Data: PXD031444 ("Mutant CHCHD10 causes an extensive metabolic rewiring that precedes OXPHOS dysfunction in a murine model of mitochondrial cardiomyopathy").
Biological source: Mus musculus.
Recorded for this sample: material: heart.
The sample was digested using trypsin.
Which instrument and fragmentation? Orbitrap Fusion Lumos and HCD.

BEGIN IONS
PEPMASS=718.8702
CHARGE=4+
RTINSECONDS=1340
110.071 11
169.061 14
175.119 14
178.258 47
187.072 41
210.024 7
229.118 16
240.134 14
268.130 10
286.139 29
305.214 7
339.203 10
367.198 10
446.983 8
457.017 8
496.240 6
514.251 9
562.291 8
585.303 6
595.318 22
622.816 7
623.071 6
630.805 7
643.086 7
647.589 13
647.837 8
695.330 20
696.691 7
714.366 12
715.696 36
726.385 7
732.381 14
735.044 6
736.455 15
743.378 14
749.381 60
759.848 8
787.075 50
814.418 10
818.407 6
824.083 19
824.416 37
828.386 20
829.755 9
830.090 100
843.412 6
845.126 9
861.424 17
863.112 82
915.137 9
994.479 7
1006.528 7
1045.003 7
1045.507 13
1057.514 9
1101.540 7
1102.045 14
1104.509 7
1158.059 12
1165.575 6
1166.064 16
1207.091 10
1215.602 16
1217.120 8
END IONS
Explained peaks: 175.12 [y1 +R], 595.32 [y5], 732.38 [y6 +H], 861.42 [y7 +E], 1104.51 [y9 +QD], 630.81 [y10^2 +R], 695.33 [y11^2 +E], 759.85 [y12^2 +E], 828.39 [y13^2 +H], 696.69 [y14^3 +K(+304.21)], 715.70 [y15^3 +G], 749.38 [y16^3 +T], 787.08 [y17^3 +I], 830.09 [y18^3 +E], 863.11 [y19^3 +V], 647.59 [y19^4], 915.14 [y21^3 +GV], 187.07 [b2 +EG], 286.14 [b3 +V], 514.25 [b5 +VE], 1006.53 [b15^2], 714.37 [b16^3 +E], 843.41 [y7-H2O], 169.06 [b2-H2O], 268.13 [b3-H2O], 367.20 [b4-H2O], 496.24 [b5-H2O], 229.12 [internal VE], 110.07 [Imm-H], 305.21 [whole tag], 647.84 [y19^4 13C]
Leading candidate: EGVVEITGK(+304.21)HEERQDEHGYISR (firm)
Modified residues: a TMTpro tag on K9 | Molecular formula: C116[13C]7H195N35[15N]2O42 | Calculated mass: 2871.4436 Da | Precursor mass error: +2.8 ppm | Bond coverage: 17 of 21 | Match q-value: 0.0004 | Protein: Heat shock protein beta-1 (Hspb1, P14602) | Location: 119-140 | Order not shown by the fragments: Q14-D15, G18-S21